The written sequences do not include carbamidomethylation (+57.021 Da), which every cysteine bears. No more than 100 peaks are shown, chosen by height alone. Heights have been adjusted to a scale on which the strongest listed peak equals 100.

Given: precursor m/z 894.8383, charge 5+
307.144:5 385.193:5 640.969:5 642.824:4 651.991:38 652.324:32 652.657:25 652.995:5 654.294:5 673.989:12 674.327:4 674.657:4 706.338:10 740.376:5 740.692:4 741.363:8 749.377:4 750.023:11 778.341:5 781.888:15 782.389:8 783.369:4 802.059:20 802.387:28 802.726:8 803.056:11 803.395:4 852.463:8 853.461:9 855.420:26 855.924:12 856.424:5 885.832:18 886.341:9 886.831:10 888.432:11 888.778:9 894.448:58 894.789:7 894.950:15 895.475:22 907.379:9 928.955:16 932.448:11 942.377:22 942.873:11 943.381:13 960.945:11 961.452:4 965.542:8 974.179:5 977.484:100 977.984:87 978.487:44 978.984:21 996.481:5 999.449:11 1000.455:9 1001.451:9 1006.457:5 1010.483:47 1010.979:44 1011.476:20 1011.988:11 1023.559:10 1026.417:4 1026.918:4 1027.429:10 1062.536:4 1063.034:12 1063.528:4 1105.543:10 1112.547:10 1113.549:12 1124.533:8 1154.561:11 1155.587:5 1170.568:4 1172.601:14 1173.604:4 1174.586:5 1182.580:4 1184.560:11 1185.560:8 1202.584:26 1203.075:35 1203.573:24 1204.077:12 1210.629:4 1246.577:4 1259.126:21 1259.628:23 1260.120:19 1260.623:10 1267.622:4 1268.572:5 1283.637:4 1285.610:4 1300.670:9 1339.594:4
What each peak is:
y10	1172.601
y11 +Q	1300.670
y13²⁺ +FD	781.888
y14²⁺ +F	855.420
y15²⁺ +F	928.955
y16²⁺ +P	977.484
y16³⁺	651.991
y18²⁺ +GI	1062.536
b17²⁺	932.448
b18²⁺ +G	960.945
b18³⁺	640.969
b19²⁺ +V	1010.483
b19³⁺	673.989
b20³⁺ +P	706.338
b21²⁺ +M	1124.533
b21³⁺	750.023
b23²⁺ +VG	1202.584
b23³⁺	802.059
b24²⁺ +I	1259.126
y10-NH3	1155.587
y11-NH3	1283.637
int GVPM	385.193
int PFFFD	654.294
y16³⁺ iso1	652.324
y16³⁺ iso2	652.657
y16³⁺ iso3	652.995
b19³⁺ iso1	674.327
b19³⁺ iso2	674.657
y13²⁺ iso1	782.389
b23³⁺ iso1	802.387
b23³⁺ iso2	802.726
b23³⁺ iso3	803.056
y14²⁺ iso1	855.924
y14²⁺ iso2	856.424
b18²⁺ iso1	961.452
y16²⁺ iso1	977.984
y16²⁺ iso2	978.487
y16²⁺ iso3	978.984
b19²⁺ iso1	1010.979
b19²⁺ iso2	1011.476
y10 iso1	1173.604
b24²⁺ iso1	1259.628
b24²⁺ iso2	1260.120
b24²⁺ iso3	1260.623
ID: LFVTHGGMNSVM[+15.9949]EAVHHGVPMVGIPFFFDQPENMVRVEAK, weak, 45% / LFVTHGGM[+15.9949]NSVMEAVHHGVPMVGIPFFFDQPENMVRVEAK, weak, 40%
Protein's organism: Mus musculus
Measured neutral mass: 4469.155 Da

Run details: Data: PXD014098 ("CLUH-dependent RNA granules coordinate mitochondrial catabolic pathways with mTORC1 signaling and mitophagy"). The analysed material came from Mus musculus. Enzymatic digestion was performed using trypsin. MS/MS on Q Exactive, fragmentation by HCD.